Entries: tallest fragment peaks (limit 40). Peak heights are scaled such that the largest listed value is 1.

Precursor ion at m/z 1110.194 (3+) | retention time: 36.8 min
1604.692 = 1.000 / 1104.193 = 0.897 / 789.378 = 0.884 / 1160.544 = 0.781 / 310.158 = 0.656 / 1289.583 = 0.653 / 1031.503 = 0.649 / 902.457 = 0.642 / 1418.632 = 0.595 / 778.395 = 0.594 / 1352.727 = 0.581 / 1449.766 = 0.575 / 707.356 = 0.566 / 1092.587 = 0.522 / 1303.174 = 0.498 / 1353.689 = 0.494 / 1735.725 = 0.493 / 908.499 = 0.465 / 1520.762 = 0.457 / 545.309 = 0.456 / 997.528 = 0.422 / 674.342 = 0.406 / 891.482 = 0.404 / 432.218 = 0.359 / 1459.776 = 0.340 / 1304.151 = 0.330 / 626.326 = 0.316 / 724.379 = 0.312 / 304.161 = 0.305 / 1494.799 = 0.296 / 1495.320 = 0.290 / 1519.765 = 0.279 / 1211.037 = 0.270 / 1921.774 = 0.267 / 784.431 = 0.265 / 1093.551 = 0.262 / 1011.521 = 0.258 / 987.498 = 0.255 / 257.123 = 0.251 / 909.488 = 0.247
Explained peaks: 304.161: y2 +ER, 432.218: y3 +Q, 545.309: y4 +L, 674.342: y5 +E, 789.378: y6 +D, 902.457: y7 +L, 1031.503: y8 +E, 1160.544: y9 +E, 1289.583: y10 +E, 1418.632: y11 +E, 1604.692: y13 +GE, 1735.725: y14 +M, 1921.774: y16 +GE, 1211.037: y20^2, 257.123: b2 +QQ, 724.379: b4 +LK(+226.08), 908.499: b6 +AI, 707.356: b4-NH3, 778.395: b5-NH3, 891.482: b6-NH3, 1104.193: precursor-H2O^3
Top hit: QQLK(+226.08)AIKEELGEMGEEEEELDELQER
How sure: 0.90
Other contenders: none
Elemental formula: C139H226N36O54S2
Theoretical neutral mass: 3327.5487 Da
Share of listed intensity explained: 61%
Backbone bonds with an ion: 16 of 25
Order taken from the database: L3-K4, A5-I6, K7-L10, G11-E12, G14-E15, E25-R26

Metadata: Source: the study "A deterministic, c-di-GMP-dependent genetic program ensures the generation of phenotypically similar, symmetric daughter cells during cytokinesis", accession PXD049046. The sample was obtained from Myxococcus xanthus. The peptides result from digestion with trypsin. For these measurements the instrument was Orbitrap Exploris 480 and fragmentation was done by HCD.